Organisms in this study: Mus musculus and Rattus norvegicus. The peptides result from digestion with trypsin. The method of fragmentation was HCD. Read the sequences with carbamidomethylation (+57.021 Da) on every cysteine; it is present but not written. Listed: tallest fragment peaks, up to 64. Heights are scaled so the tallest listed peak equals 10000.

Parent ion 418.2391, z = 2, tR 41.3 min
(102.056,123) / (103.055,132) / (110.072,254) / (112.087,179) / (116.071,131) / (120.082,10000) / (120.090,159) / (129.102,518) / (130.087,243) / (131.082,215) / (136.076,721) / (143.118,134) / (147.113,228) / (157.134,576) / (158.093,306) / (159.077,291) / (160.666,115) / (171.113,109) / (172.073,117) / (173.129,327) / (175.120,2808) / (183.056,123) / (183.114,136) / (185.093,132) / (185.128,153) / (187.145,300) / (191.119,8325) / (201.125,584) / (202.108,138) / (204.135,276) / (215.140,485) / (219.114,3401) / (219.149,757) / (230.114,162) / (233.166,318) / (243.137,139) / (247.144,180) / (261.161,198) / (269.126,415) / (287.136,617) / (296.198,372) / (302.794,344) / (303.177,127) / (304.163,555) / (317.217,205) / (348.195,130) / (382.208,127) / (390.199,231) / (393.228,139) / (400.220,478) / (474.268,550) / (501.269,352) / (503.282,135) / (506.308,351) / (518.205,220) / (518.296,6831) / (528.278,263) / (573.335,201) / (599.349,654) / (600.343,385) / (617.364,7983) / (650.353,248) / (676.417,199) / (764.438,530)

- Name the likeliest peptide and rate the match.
  AFVTLER
Assignment confidence: 99%

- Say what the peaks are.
  imm(E) (102.056), imm(R-NH3) (112.087), imm(F) (120.082), y1-NH3 (158.093), int. VT-CO (173.129), y1 (175.120), int. VT-H2O (183.114), int. TL-CO (187.145), a2 (191.119), int. VT (201.125), int. TL (215.140), b2 (219.114), int. FV-CO (219.149), int. LE (243.137), int. FV (247.144), y2-NH3 (287.136), y2 (304.163), int. FVT (348.195), y3-NH3 (400.220), y4-NH3 (501.269), y4 (518.296), y5-H2O (599.349), y5-NH3 (600.343), y5 (617.364), y6 (764.438)
Probable second peptide in the scan: SAAVIAFR (2+, m/z 417.75): b2 (159.077), b3 (230.114), y3 (393.228), y4 (506.308), y6 (676.417)